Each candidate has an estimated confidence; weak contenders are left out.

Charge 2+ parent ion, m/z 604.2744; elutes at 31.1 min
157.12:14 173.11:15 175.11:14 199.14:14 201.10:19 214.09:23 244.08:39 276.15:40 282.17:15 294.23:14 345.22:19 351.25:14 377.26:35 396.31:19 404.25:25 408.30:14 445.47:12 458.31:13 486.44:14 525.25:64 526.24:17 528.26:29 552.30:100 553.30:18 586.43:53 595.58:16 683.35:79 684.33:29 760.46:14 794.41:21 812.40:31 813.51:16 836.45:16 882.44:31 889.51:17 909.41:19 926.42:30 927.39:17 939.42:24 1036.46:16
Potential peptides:
1) (pyro)-QAVNEMGSNFK - 99%
PTMs: cyclisation to pyroglutamate on the N-terminus; Formula: C51H78N14O18S; Precursor error: +0.3 ppm; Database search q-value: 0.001; Measured neutral mass: 1206.534 Da; Order not shown by the fragments: Q1-V3, G7-S8, F10-K11
Fragment annotation:
y2+ 294.23
y3+ 408.30
y5+ 552.30
y6+ 683.35
y7+ 812.40
y8+ 926.42
b3+ 282.17
b4+ 396.31
b5+ 525.25
y2-H2O+ 276.15
y7-H2O+ 794.41
y8-NH3+ 909.41
p-H2O++ 595.58
b5+ isotope 526.24
y5+ isotope 553.30
y6+ isotope 684.33
y7+ isotope 813.51
y8+ isotope 927.39

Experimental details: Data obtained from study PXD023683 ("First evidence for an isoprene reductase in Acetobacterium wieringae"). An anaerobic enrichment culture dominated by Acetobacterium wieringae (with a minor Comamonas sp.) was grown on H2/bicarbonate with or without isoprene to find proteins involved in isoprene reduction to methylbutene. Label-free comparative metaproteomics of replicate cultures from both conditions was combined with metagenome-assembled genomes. Conditions of this sample: organism: enrichment culture (Acetobacterium wieringae and Comamonas sp.); material: cells; medium: H2/bicarbonate minimal medium; treatment: no isoprene; time: 10 days. Enzymatic digestion was performed using trypsin. The peptide ions were fragmented by HCD; the mass spectrometer was Orbitrap Fusion Lumos. MS2 resolution: low (0.5 m/z tolerance).